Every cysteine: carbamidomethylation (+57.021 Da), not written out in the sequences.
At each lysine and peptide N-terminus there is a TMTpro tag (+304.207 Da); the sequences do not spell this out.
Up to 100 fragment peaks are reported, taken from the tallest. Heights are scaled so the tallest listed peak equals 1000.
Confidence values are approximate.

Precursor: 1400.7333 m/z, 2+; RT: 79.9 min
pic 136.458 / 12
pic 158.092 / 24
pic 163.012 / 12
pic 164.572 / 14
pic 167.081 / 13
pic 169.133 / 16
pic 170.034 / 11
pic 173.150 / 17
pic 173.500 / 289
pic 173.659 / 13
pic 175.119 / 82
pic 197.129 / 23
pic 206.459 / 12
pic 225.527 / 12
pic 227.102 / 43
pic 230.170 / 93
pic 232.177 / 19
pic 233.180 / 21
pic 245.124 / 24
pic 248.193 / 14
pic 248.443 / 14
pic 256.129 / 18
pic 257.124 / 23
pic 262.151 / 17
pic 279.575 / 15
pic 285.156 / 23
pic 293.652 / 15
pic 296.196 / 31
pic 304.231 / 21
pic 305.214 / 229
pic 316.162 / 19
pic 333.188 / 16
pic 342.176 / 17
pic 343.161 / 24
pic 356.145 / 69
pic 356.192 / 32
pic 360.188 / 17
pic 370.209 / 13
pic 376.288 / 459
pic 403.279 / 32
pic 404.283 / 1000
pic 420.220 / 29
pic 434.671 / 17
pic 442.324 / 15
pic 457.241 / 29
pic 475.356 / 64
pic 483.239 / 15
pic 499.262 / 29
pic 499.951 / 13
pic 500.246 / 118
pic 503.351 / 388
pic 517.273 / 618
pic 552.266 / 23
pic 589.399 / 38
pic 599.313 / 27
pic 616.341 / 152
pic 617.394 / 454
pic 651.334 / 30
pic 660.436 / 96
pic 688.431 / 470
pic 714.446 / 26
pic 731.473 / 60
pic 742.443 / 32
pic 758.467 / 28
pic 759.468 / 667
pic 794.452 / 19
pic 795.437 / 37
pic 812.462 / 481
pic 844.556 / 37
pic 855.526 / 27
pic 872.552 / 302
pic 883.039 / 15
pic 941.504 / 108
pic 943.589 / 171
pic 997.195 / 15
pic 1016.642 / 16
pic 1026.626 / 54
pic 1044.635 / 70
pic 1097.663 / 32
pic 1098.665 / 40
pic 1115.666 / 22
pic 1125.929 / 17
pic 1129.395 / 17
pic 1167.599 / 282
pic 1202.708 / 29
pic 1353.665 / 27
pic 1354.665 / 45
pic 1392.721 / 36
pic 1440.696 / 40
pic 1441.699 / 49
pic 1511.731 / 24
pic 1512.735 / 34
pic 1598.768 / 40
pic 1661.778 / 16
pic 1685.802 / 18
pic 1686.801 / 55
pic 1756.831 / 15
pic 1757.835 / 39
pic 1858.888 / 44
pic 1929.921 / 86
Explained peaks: y1 +R 175.12 | y2 +S 262.15 | y3 +A 333.19 | y4 +S 420.22 | y5 +P 517.27 | y6 +V 616.34 | y8 +PV 812.46 | y9 +E 941.50 | y11 +PE 1167.60 | y13 +GE 1353.67 | y14 +S 1440.70 | y15 +A 1511.73 | y16 +S 1598.77 | y17 +S 1685.80 | y18 +A 1756.83 | b1 +V 404.28 | b2 +V 503.35 | b3 +N 617.39 | b4 +A 688.43 | b5 +A 759.47 | b6 +I 872.55 | b7 +A 943.59 | b8 +T 1044.64 | b9 +A 1115.67 | b10 +S 1202.71 | y1-NH3 158.09 | y2-NH3 245.12 | y3-NH3 316.16 | y5-H2O 499.26 | y5-NH3 500.25 | y6-NH3 599.31 | y8-H2O 794.45 | y8-NH3 795.44 | b5-NH3 742.44 | b6-NH3 855.53 | b8-H2O 1026.63 | b9-H2O 1097.66 | a1 376.29 | a2 475.36 | a3 589.40 | a4 660.44 | a5 731.47 | a6 844.56 | a8 1016.64 | int PV-CO 169.13 | int PV 197.13 | int EP 227.10 | int PSA 256.13 | int NAA 257.12 | int VNA 285.16 | int PVV 296.20 | int PSAS 343.16 | int EPE 356.15 | int VNAA 356.19 | int NAAI 370.21 | int PEEPV 552.27 | int PEEPVV 651.33 | cleaved tag 305.21 | b9-H2O iso1 1098.67 | y14 iso1 1441.70 | y15 iso1 1512.74
Rank 1: VVNAAIATASSASGEPEEPVVPSASR (0.99)
Formula: C113[13C]7H199N31[15N]2O43; Theoretical neutral mass: 2799.4575 Da; Precursor mass error: -1.9 ppm; Bond coverage: 22 of 25; From protein: Spectrin beta chain, non-erythrocytic 2 (Sptbn2, Q9QWN8); Position in protein: 2322-2347; Order not fixed by the main ion series: G14-E15, P16-E17, P19-V20

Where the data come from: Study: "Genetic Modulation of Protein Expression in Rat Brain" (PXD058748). Sample source (organism): Rattus norvegicus. Experimental condition: material: whole brain. The peptides result from digestion with trypsin. The mass spectrometer used was Orbitrap Fusion, with HCD as the fragmentation method.